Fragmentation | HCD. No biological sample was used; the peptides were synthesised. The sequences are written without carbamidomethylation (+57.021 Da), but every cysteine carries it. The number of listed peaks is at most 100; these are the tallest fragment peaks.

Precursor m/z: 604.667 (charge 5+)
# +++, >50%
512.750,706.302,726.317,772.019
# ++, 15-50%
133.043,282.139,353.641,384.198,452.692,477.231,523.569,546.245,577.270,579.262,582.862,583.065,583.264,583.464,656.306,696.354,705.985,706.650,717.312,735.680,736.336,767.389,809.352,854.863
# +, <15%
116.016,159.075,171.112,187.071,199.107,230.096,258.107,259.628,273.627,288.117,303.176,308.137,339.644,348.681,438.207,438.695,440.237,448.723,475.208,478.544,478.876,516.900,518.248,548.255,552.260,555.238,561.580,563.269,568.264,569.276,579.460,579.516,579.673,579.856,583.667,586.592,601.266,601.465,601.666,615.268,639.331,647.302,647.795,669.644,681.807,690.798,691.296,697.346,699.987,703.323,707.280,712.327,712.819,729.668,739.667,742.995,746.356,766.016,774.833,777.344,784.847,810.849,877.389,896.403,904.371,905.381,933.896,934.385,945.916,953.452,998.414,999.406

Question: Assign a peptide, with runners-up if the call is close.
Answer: SRACACPTPQHGGAPCTGEAGEAGAQHQR (almost certain)

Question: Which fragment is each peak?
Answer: {"133.043": "immonium C(cam)", "159.075": "internal TG", "171.112": "internal PT-CO", "187.071": "internal GE", "199.107": "internal PT", "258.107": "internal GEA", "273.627": "b5++", "288.117": "internal TGE", "303.176": "y2", "348.681": "y6++", "353.641": "b6++", "384.198": "y7++", "440.237": "y3", "448.723": "y8++", "452.692": "b8++", "475.208": "b4", "477.231": "y9++", "512.750": "y10++", "516.900": "b15+++", "518.248": "a5", "523.569": "y15+++", "546.245": "b5", "548.255": "internal PQHGGA", "568.264": "y11-H2O++", "577.270": "y11++", "601.266": "precursor-NH3^5", "601.465": "precursor-NH3^5 iso1", "601.666": "precursor-NH3^5 iso2", "639.331": "y5", "647.302": "y13-H2O++", "647.795": "y13-NH3++", "656.306": "y13++", "690.798": "b13++", "691.296": "b13++ iso1", "696.354": "y6", "705.985": "y21+++", "717.312": "b14-H2O++", "726.317": "b14++", "739.667": "y22+++", "767.389": "y7", "772.019": "y23+++", "784.847": "y15++", "854.863": "b16++", "877.389": "y18++", "904.371": "b8", "905.381": "b17++", "933.896": "b18++", "945.916": "y19++", "953.452": "y9", "998.414": "b19++"}

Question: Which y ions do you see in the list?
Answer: y2, y3, y5, y6, y7, y8, y9, y10, y11, y13, y15, y18, y19, y21, y22 and y23.